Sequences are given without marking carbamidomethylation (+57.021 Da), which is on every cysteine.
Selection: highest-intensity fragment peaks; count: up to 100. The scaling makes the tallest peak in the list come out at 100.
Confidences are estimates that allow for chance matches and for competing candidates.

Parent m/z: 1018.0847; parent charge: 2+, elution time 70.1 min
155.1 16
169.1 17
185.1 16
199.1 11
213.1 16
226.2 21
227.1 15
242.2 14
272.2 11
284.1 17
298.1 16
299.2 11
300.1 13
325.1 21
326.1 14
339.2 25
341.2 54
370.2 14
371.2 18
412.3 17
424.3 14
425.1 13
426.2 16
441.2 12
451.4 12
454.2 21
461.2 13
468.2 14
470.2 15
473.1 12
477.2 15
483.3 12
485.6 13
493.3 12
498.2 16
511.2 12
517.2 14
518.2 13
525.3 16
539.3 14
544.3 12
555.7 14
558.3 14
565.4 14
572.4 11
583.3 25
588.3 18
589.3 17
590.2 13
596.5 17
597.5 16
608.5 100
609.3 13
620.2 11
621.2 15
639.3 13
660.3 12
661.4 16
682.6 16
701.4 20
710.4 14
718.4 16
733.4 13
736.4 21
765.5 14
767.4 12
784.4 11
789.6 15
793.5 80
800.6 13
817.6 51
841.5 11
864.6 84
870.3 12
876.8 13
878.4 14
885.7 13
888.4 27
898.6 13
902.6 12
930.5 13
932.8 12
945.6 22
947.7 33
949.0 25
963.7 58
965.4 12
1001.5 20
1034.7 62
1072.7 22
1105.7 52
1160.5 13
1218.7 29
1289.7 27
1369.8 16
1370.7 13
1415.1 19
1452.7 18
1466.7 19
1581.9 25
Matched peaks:
155.1 y1
185.1 a2
213.1 b2
325.1 y3
341.2 b3
424.3 y4
426.2 a4
454.2 b4
511.2 y5
565.4 b5-H2O
583.3 b5
608.5 y6
609.3 y6 13C
661.4 y7-H2O
736.4 y8
793.5 y9
817.6 b7
864.6 y10
902.6 a8
930.5 b8
945.6 y11-H2O
963.7 y11
1001.5 b9
1034.7 y12
1072.7 b10
1105.7 y13
1218.7 y14
1289.7 y15
1452.7 y16
1581.9 y17
Interpretation: LVQIEYALAAVAGGAPSVGIK[Label:13C(6)15N(2)]
Reliability: 99%
PTMs: a heavy SILAC label on K21
Formula: C87[13C]6H155N21[15N]2O27
Calculated mass: 2034.1605 Da
Error: -2.8 ppm
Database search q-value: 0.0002

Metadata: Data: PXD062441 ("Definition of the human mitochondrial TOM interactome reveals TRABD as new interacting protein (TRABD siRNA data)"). Biological source: Homo sapiens. Sample details: strain: HEK293 Flp-In T-REx; material: whole cell lysate; medium: SILAC DMEM high glucose with 10% dialyzed FBS; time: 72 h after siRNA transfection; silac mix: TRABD siRNA versus non-targeting siRNA. The proteins had been digested by trypsin. MS instrument: Orbitrap Ascend | fragmentation: HCD. MS2 resolution: low (0.5 m/z tolerance).